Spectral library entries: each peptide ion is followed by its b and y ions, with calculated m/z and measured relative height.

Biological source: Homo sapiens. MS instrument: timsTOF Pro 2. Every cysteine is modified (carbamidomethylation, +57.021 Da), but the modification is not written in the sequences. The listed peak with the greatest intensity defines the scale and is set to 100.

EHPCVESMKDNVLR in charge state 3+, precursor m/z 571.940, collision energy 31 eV
267.109|68 "b2+"
288.203|12 "y2+"
387.271|32 "y3+"
481.758|31 "y8++"
501.314|44 "y4+"
546.279|15 "y9++"
595.814|36 "y10++"
616.341|100 "y5+"
623.261|7 "b5+"
675.829|17 "y11++"
724.355|69 "y12++"
744.436|16 "y6+"
752.303|29 "b6+"
875.477|21 "y7+"
962.509|7 "y8+"
1091.551|15 "y9+"
1190.620|21 "y10+"
1350.650|22 "y11+"

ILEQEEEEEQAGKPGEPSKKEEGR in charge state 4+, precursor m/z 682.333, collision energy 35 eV
232.140|11 "y2+"
356.218|5 "b3+"
361.183|20 "y3+"
417.227|25 "y7++"
465.754|21 "y8++"
484.277|20 "b4+"
490.226|24 "y4+"
530.275|13 "y9++"
607.312|100 "y11++"
613.319|22 "b5+"
618.321|21 "y5+"
671.360|9 "y12++"
699.870|27 "y13++"
735.389|14 "y14++"
742.362|26 "b6+"
746.416|11 "y6+"
833.448|14 "y7+"
834.392|25 "b15++"
863.940|19 "y16++"
928.461|16 "y17++"
930.500|29 "y8+"
992.982|11 "y18++"
1057.503|17 "y19++"
1059.543|11 "y9+"
1122.025|11 "y20++"
1213.617|21 "y11+"
1328.585|5 "b11+"
1398.734|11 "y13+"

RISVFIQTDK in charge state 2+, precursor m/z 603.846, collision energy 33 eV
363.187|28 "y3+"
456.293|64 "b4+"
491.246|12 "y4+"
603.361|100 "b5+"
604.330|67 "y5+"
716.445|55 "b6+"
844.504|22 "b7+"
850.467|39 "y7+"
945.552|13 "b8+"
1060.579|16 "b9+"

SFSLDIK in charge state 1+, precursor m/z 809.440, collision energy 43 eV
147.113|57 "y1+"
235.108|55 "b2+"
260.197|71 "y2+"
322.140|88 "b3+"
435.224|11 "b4+"
488.308|27 "y4+"
550.251|100 "b5+"
663.335|24 "b6+"
722.408|13 "y6+"

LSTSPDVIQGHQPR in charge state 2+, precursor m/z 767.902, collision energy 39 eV
272.172|27 "y2+"
302.171|55 "b3+"
389.203|64 "b4+"
400.230|29 "y3+"
537.289|20 "y4+"
594.311|41 "y5+"
601.283|20 "b6+"
722.369|100 "y6+"
813.435|43 "b8+"
835.453|71 "y7+"
934.522|64 "y8+"
1049.549|47 "y9+"
1135.574|25 "b11+"
1146.601|25 "y10+"
1233.633|12 "y11+"
1334.681|21 "y12+"
1360.686|32 "b13+"

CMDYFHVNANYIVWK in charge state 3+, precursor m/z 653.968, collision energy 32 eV
333.192|27 "y2+"
407.105|100 "b3+"
427.652|24 "b6++"
432.261|27 "y3+"
545.345|11 "y4+"
708.279|39 "b11++"
1106.599|11 "y9+"
1415.551|41 "b11+"

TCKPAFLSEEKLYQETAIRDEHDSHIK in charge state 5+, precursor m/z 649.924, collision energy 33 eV
353.173|38 "b6++"
433.212|39 "y7++"
484.288|73 "y4+"
558.270|13 "b5+"
568.776|100 "y9++"
582.274|21 "b10++"
599.315|66 "y5+"
625.318|87 "y10++"
705.339|41 "b6+"
711.360|100 "y12++"
818.423|13 "b7+"
839.911|67 "y14++"
848.424|71 "b14++"
921.442|57 "y15++"
963.469|30 "b16++"
977.984|49 "y16++"
1034.498|31 "b9+"
1042.032|36 "y17++"
1106.553|10 "y18++"
1136.544|22 "y9+"
1171.075|10 "y19++"
1678.814|22 "y14+"

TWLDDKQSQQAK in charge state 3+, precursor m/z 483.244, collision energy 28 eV
288.134|61 "b2+"
466.743|39 "y8++"
474.267|69 "y4+"
516.245|57 "b4+"
524.257|43 "y9++"
561.299|48 "y5+"
580.799|100 "y10++"
689.358|30 "y6+"
817.453|12 "y7+"
932.480|13 "y8+"
1047.506|24 "y9+"